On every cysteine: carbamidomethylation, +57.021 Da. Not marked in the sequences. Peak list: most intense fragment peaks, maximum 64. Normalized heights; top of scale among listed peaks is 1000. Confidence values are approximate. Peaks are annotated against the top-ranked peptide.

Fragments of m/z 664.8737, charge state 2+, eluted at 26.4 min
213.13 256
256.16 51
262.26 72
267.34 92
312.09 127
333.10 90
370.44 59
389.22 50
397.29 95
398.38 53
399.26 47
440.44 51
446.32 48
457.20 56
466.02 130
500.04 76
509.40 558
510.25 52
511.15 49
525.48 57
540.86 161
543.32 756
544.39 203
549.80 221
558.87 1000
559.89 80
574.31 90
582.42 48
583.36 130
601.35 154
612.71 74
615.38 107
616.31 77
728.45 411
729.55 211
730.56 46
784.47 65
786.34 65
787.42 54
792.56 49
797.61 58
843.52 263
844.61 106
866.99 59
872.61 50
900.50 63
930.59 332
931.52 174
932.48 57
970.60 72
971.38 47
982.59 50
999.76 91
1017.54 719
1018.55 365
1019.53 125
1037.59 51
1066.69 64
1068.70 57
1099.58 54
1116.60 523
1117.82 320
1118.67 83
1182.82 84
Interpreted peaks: 213.13 b2 | 262.26 y2 | 333.10 y3 | 399.26 b4 | 446.32 y4 | 466.02 y9(2+) | 509.40 y10(2+) | 543.32 y5 | 544.39 y5 iso1 | 549.80 y11-H2O(2+) | 558.87 y11(2+) | 583.36 b6-H2O | 601.35 b6 | 615.38 y12(2+) | 728.45 y7 | 729.55 y7 iso1 | 786.34 b8 | 843.52 y8 | 844.61 y8 iso1 | 930.59 y9 | 931.52 y9 iso1 | 1017.54 y10 | 1018.55 y10 iso1 | 1099.58 y11-NH3 | 1116.60 y11
Top candidate: VLVSSDGKPLADK (firm, 99%)
Mass error: -1.4 ppm; Intensity explained: 70%; Bonds covered: 10 of 12; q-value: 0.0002; Precursor neutral mass: 1327.733 Da; Order not shown by the fragments: G7-K8, D12-K13

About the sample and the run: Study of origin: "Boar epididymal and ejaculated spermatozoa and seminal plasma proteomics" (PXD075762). Taxonomy: Sus scrofa domesticus. Experimental condition: strain: Pietrain; material: epididymal spermatozoa; health: mature fertile; fraction: gel band 15; extract: SDS extraction, SDS-PAGE in-gel tryptic digest. Protease used: trypsin. Setup: LTQ Orbitrap Velos, CID. Expect fragment mass errors of up to 0.5 m/z.